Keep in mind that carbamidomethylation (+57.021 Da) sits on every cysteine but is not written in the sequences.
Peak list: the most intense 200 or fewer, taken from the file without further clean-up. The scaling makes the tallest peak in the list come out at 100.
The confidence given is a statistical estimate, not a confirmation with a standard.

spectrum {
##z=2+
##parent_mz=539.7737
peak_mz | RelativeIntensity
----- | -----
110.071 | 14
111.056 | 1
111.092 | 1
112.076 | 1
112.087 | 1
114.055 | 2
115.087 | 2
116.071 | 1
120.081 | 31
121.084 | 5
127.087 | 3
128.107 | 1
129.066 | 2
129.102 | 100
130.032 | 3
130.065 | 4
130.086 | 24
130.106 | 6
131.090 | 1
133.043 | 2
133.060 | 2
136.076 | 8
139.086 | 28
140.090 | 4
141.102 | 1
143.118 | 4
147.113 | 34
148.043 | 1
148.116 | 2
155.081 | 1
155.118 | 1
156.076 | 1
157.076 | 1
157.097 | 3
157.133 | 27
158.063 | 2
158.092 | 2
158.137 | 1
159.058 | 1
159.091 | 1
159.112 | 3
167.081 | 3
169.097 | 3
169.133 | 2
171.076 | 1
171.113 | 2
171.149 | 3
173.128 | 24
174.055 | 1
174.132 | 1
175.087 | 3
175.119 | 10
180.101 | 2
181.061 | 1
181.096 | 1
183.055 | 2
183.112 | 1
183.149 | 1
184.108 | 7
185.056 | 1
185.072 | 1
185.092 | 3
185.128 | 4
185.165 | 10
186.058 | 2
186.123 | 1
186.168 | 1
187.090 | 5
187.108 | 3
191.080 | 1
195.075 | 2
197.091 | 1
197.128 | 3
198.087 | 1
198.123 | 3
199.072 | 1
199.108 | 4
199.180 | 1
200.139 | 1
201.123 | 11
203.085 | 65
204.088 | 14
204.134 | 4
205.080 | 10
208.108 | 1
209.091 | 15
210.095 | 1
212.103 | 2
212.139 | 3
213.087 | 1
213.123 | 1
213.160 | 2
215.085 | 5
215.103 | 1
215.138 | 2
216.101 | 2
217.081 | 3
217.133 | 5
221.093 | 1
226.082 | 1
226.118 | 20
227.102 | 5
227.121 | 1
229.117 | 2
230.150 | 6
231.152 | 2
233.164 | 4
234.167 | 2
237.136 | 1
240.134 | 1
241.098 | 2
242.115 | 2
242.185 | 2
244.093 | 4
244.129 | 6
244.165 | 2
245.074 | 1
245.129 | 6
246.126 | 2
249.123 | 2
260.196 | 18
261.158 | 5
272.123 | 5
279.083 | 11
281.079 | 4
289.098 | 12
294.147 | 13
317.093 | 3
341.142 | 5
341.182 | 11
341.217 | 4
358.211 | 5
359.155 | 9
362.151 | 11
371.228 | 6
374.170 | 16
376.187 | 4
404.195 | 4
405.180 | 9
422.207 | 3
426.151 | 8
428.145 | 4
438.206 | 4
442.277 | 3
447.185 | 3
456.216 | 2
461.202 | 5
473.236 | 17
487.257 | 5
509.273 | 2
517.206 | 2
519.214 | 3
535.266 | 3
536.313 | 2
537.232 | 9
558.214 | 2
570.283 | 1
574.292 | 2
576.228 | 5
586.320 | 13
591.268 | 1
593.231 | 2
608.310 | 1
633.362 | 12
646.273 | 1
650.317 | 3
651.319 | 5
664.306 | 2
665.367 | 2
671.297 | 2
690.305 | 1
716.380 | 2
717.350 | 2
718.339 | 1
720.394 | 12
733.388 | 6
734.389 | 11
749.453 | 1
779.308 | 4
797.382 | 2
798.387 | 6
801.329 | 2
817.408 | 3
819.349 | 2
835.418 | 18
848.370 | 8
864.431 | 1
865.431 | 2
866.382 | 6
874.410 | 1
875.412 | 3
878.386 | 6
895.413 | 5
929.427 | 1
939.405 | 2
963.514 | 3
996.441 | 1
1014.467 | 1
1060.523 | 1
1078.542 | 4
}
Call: DKDSPFELK
Reliability: 99%
Lower-ranked matches: none
Chemical formula: C48H75N11O17
Theoretical neutral mass: 1077.5342 Da
Matched intensity: 34%
Bonds covered: 8 of 8
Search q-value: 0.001
Precursor neutral mass: 1077.533 Da
Peak labels: imm(F) 120.081; imm(F) isotope 121.084; y1-H2O 129.102; y1-NH3 130.086; y1-NH3 isotope 131.090; y1 147.113; y1 isotope 148.116; b4-NH3++ 215.085; b2-H2O 226.118; b2-NH3 227.102; b2-H2O isotope 227.121; y2-H2O 242.185; b2 244.129; y2 260.196; b5++ 272.123; b3-H2O 341.142; b3 359.155; y3-H2O 371.228; int PFE 374.170; int DSPF 447.185; int SPFE 461.202; int PFEL 487.257; y5 633.362; b6 690.305; y6 720.394; y7-H2O 817.408; b7 819.349; y7 835.418; y8 963.514; p 1078.542

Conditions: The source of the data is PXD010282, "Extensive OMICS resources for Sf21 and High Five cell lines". The study covers Spodoptera frugiperda and Trichoplusia ni. The sample: strain: Sf21; material: cells; extract: tryptic peptides, high pH reversed-phase prefractionated; method: MaxQuant Andromeda peak list, HCD FTMS. Enzyme used for proteolysis: trypsin. Fragment peaks have been charge-reduced to 1+ wherever their charge could be determined.